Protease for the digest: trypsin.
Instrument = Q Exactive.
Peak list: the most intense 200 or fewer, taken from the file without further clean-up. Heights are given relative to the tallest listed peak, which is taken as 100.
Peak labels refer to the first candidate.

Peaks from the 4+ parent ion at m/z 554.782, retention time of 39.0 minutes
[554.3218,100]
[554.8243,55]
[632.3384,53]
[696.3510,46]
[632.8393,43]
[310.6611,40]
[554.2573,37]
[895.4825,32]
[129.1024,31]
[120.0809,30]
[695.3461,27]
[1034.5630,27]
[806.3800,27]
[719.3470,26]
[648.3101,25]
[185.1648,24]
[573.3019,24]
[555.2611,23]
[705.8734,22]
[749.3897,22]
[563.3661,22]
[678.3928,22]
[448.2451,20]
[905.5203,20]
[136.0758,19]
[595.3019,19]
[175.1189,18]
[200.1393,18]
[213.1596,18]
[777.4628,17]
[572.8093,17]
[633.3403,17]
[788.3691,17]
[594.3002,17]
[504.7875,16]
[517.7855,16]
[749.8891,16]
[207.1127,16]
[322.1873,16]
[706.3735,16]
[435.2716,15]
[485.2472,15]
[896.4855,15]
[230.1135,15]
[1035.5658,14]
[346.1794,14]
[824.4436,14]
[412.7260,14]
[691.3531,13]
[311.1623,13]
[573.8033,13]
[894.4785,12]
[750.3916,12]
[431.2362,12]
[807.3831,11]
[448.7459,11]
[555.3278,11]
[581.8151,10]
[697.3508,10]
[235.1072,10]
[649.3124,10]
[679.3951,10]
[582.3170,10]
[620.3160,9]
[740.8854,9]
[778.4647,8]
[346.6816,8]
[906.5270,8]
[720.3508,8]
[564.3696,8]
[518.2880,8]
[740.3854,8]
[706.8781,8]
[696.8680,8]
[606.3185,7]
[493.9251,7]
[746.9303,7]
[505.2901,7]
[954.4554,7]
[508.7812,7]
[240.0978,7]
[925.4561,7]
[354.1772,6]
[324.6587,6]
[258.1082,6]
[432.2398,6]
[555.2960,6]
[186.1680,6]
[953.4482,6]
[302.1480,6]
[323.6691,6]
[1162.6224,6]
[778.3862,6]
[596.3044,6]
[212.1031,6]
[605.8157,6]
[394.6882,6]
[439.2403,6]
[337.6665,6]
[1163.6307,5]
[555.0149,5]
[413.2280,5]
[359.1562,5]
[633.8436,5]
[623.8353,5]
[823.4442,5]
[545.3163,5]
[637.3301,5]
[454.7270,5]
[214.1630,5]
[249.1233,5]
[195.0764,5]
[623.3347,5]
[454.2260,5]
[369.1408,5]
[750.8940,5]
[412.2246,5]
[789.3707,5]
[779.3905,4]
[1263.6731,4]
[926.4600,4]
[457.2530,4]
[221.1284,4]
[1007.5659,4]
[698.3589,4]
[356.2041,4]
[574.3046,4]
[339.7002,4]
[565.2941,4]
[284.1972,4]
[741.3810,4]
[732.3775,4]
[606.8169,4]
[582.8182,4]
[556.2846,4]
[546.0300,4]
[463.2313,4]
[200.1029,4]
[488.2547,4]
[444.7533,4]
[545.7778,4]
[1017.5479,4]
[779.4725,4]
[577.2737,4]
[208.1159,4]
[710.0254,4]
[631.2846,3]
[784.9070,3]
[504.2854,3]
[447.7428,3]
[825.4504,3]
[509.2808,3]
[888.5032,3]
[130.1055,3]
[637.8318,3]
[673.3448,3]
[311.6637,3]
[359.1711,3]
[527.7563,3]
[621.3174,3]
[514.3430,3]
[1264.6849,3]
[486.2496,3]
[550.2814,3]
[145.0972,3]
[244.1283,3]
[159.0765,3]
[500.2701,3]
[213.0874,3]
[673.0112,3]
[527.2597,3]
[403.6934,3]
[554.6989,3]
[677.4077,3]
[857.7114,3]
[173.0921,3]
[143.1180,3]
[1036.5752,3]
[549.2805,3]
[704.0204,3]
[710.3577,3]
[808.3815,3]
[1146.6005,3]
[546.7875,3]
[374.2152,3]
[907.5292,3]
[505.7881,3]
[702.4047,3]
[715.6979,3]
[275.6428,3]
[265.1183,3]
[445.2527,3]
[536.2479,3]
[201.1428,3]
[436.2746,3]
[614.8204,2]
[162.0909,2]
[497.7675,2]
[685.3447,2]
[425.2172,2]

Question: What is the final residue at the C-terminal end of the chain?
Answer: Arginine (R)

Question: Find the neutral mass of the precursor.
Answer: It is 2215.099 Da, since (m/z − 1.00728) × 4 gives that value.

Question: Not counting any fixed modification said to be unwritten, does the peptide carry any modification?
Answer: No modification to report.

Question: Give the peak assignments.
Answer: [(175.1189, "y1 +R"), (322.1873, "y2 +F"), (435.2716, "y3 +I"), (563.3661, "y4 +K"), (678.3928, "y5 +D"), (339.7002, "y5^2"), (777.4628, "y6 +V"), (905.5203, "y7 +Q"), (1034.5630, "y8 +E"), (517.7855, "y8^2"), (1162.6224, "y9 +Q"), (581.8151, "y9^2"), (1263.6731, "y10 +T"), (632.3384, "y10^2"), (705.8734, "y11^2 +F"), (749.3897, "y12^2 +S"), (784.9070, "y13^2 +A"), (673.0112, "y16^3 +REY"), (715.6979, "y17^3 +Q"), (200.1029, "b2 +AQ"), (356.2041, "b3 +R"), (485.2472, "b4 +E"), (648.3101, "b5 +Y"), (324.6587, "b5^2"), (719.3470, "b6 +A"), (806.3800, "b7 +S"), (403.6934, "b7^2"), (953.4482, "b8 +F"), (527.7563, "b9^2 +T"), (444.7533, "y7-NH3^2"), (508.7812, "y8-H2O^2"), (572.8093, "y9-H2O^2"), (573.3019, "y9-NH3^2"), (623.3347, "y10-H2O^2"), (696.8680, "y11-H2O^2"), (740.3854, "y12-H2O^2"), (631.2846, "b5-NH3"), (788.3691, "b7-H2O"), (394.6882, "b7-H2O^2"), (457.2530, "a4"), (620.3160, "a5"), (691.3531, "a6"), (778.3862, "a7"), (925.4561, "a8"), (550.2814, "precursor-H2O^4"), (159.0765, "int AS"), (207.1127, "int YA-CO"), (212.1031, "int TQ-H2O"), (221.1284, "int FT-CO"), (230.1135, "int TQ"), (235.1072, "int YA"), (240.0978, "int QE-H2O"), (244.1283, "int DK"), (249.1233, "int FT"), (258.1082, "int QE"), (359.1562, "int TQE"), (504.2854, "int DKIF"), (577.2737, "int QREY"), (120.0809, "imm F"), (136.0758, "imm Y"), (208.1159, "int YA-CO+i"), (436.2746, "y3+i"), (445.2527, "y7-NH3^2+i"), (486.2496, "b4+i"), (509.2808, "y8-H2O^2+i"), (518.2880, "y8^2+i"), (564.3696, "y4+i"), (573.8033, "y9-NH3^2+i"), (574.3046, "y9-NH3^2+2i"), (582.3170, "y9^2+i"), (582.8182, "y9^2+2i"), (621.3174, "a5+i"), (623.8353, "y10-H2O^2+i"), (632.8393, "y10^2+i"), (633.3403, "y10^2+2i"), (633.8436, "y10^2+3i"), (649.3124, "b5+i"), (673.3448, "y16^3+i"), (679.3951, "y5+i"), (706.3735, "y11^2+i"), (706.8781, "y11^2+2i"), (720.3508, "b6+i"), (740.8854, "y12-H2O^2+i"), (741.3810, "y12-H2O^2+2i"), (749.8891, "y12^2+i"), (750.3916, "y12^2+2i"), (750.8940, "y12^2+3i"), (778.4647, "y6+i"), (779.3905, "a7+i"), (779.4725, "y6+2i"), (789.3707, "b7-H2O+i"), (807.3831, "b7+i"), (808.3815, "b7+2i"), (906.5270, "y7+i"), (907.5292, "y7+2i"), (926.4600, "a8+i"), (954.4554, "b8+i"), (1035.5658, "y8+i"), (1036.5752, "y8+2i"), (1163.6307, "y9+i"), (1264.6849, "y10+i")]

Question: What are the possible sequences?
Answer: AQREYASFTQEQVDKIFR
Estimated confidence: 0.99

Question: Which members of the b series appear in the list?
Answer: b2, b3, b4, b5, b6, b7, b8 and b9.

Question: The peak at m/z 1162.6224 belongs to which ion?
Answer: What appears at m/z 1162.6224 is y9, namely the last 9 residues (QEQVDKIFR), charge 1+.

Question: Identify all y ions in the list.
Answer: y1, y2, y3, y4, y5, y6, y7, y8, y9, y10, y11, y12, y13, y16 and y17.